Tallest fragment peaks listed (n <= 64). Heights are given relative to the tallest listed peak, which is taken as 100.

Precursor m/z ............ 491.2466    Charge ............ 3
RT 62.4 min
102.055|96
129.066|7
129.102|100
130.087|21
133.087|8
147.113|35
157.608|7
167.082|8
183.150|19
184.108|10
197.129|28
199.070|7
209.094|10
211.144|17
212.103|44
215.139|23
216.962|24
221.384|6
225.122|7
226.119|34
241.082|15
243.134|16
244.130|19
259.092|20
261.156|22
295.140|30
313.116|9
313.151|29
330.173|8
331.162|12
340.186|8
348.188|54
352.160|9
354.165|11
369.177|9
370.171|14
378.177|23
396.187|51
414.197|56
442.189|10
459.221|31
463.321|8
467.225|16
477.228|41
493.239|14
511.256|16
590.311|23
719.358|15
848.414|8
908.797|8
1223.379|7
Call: PNTTPLEEIESNK - firm
Modified residues: none
Calculated mass: 1470.7202 Da
Intensity explained: 77%
Bonds covered: 11 of 12
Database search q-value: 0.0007
Protein: GMP synthase [glutamine-hydrolyzing] subunit A (guaAA, Q58970)
Protein positions: 30-42
Observed mass: 1470.718 Da
Termini: one end was not made by the enzyme
Residues whose order the peaks leave open: P1-N2
Fragment annotation: 102.06 imm(E), 129.10 y_1-H2O, 130.09 y_1-NH3, 147.11 y_1, 183.15 int PL-CO, 184.11 a_2, 211.14 int PL, 212.10 b_2, 215.14 int LE-CO, 225.12 int LE-H2O, 241.08 int EE-H2O, 243.13 int LE, 244.13 y_2-NH3, 259.09 int EE, 261.16 y_2, 295.14 b_3-H2O, 313.15 b_3, 330.17 y_3-H2O, 331.16 y_3-NH3, 340.19 int PLE, 348.19 y_3, 396.19 b_4-H2O, 414.20 b_4, 459.22 y_4-H2O, 477.23 y_4, 493.24 b_5-H2O, 511.26 b_5, 590.31 y_5, 719.36 y_6, 848.41 y_7

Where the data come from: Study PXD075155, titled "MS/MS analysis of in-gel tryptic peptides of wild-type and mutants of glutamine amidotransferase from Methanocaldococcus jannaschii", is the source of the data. The specimen is from Methanocaldococcus jannaschii. Recorded for this sample: material: purified recombinant glutamine amidotransferase, in-gel tryptic peptides; genotype: D110N substitution. Enzyme: trypsin. The spectra were recorded on Q Exactive HF.